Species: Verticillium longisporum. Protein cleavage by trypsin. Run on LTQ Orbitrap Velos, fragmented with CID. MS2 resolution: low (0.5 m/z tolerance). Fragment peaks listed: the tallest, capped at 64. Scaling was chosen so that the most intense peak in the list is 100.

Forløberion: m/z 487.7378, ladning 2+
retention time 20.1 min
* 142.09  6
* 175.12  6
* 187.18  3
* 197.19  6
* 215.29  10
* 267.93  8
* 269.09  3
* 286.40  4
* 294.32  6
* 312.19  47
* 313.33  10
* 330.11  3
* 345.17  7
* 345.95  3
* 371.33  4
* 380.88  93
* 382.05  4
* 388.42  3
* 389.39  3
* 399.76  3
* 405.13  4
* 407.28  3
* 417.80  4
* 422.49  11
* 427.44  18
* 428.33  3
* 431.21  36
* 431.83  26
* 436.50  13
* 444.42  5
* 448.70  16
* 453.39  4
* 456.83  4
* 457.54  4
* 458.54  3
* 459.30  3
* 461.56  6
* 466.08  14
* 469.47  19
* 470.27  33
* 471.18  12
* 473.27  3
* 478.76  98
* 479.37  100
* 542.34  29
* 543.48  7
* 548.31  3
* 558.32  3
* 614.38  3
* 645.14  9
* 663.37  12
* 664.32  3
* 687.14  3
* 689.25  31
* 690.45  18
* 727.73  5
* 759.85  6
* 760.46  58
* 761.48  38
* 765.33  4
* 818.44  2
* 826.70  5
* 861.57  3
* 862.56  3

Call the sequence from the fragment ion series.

Converting the precursor at m/z 487.7378 (2+) to neutral mass gives 973.461 Da.

For the y series, read from the C-terminus and start from water plus a proton (19.018):
y1 175.12: +156.10 = R
y2 312.19: +137.07 = H
y3 427.44: +115.25 = D
y4 542.34: +114.90 = D
y5 689.25: +146.91 = F
y6 760.46: +71.21 = A
y7 861.57: +101.11 = T
The gap from the last y ion to the whole peptide (MH+) is 112.90, which corresponds to L/I

b series, read from the N-terminus, starting from a proton (1.007):
b2 215.29: +214.28 = possibly D + V, or L/I + T
b3 286.40: +71.11 = A
b5 548.31: +261.91 = possibly D + F, or D + M(+15.99), or M + M, or V + Y
b6 663.37: +115.06 = D
From the final b ion to the full peptide (MH+, water subtracted): 293.09 = possibly H + R

The match is the peptide LTAFDDHR. Its calculated mass is 973.462 Da. The mass differences alone cannot distinguish L from I.

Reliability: secure, 99%
Peaks accounted for:
175.12 → y1
312.19 → y2
427.44 → y3
542.34 → y4
689.25 → y5
760.46 → y6
380.88 → y6^2+
861.57 → y7
431.21 → y7^2+
215.29 → b2
286.40 → b3
548.31 → b5
663.37 → b6
294.32 → y2-18
422.49 → y7-18^2+
197.19 → b2-18
187.18 → a2
478.76 → precursor-18^2+
428.33 → y3 isotope
543.48 → y4 isotope
664.32 → b6 isotope
690.45 → y5 isotope